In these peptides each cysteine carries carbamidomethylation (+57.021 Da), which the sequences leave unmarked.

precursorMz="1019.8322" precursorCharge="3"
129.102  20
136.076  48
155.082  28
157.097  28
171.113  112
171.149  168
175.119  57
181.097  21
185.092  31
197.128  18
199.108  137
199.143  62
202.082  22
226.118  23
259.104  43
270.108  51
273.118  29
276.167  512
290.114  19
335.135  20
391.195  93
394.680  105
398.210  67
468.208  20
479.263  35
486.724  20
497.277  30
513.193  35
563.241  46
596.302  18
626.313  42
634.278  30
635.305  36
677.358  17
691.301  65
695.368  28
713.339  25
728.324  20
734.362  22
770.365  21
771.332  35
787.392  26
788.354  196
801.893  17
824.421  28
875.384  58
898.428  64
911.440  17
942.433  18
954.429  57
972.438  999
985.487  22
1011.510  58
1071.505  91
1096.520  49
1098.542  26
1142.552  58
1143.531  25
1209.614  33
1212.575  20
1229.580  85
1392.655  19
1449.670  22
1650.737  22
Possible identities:
#1 VVPTPGDKVESGQISNGYSAVPSPGAGDDTR	0.99
Modifications: none
Elemental formula: C129H205N37O49
Theoretical neutral mass: 3056.4687 Da
Error: +2.0 ppm
Interpreted peaks: 175.119 is y1+, 276.167 is y2+, 391.195 is y3+, 563.241 is y5+, 634.278 is y6+, 691.301 is y7+, 788.354 is y8+, 394.680 is y8++, 875.384 is y9+, 972.438 is y10+, 486.724 is y10++, 1071.505 is y11+, 1142.552 is y12+, 1229.580 is y13+, 1392.655 is y14+, 1449.670 is y15+, 1650.737 is y17+, 199.143 is b2+, 273.118 is y5-H2O++, 771.332 is y8-NH3+, 954.429 is y10-H2O+, 695.368 is b14-H2O++, 824.421 is b17-H2O++, 985.487 is b20-NH3++, 171.149 is a2+, 155.082 is int(PG), 157.097 is int(PS-CO), 171.113 is int(AV), 181.097 is int(PT-H2O), 185.092 is int(PS), 197.128 is int(VP), 199.108 is int(PT), 202.082 is int(SN), 226.118 is int(PGA), 259.104 is int(SNG), 270.108 is int(PGD), 335.135 is int(NGY), 468.208 is int(PTPGD), 513.193 is int(PGAGDD), 596.302 is int(PTPGDK), 626.313 is int(PGDKVE), 136.076 is Imm-Y

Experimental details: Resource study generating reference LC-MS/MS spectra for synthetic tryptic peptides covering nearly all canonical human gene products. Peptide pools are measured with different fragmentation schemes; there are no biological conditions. Experimental condition: run type: standard. Fragmented using HCD. Source: synthetic peptides.